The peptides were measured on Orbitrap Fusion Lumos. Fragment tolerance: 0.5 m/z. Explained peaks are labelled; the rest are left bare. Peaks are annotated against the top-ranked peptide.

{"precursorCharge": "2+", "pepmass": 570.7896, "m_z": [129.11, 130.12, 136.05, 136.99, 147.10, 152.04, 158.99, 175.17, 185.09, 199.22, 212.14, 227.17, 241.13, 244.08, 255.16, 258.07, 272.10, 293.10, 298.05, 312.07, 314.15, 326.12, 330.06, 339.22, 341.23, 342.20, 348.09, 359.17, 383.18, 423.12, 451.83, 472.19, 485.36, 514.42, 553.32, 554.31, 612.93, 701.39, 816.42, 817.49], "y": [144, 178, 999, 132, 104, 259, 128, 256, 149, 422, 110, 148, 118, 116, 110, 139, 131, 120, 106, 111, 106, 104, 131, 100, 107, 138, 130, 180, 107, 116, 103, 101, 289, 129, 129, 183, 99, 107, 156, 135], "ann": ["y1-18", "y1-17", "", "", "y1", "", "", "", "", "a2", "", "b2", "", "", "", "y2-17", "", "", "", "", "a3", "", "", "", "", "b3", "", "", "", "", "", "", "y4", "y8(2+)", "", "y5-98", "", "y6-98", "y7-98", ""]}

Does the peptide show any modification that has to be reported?
Yes, list phosphorylation on S5.

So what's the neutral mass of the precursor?
The calculation (m/z − 1.00728) × 2 returns 1139.565 Da.

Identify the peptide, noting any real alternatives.
LLDFS[Phospho]PIQK
How sure: secure, 99%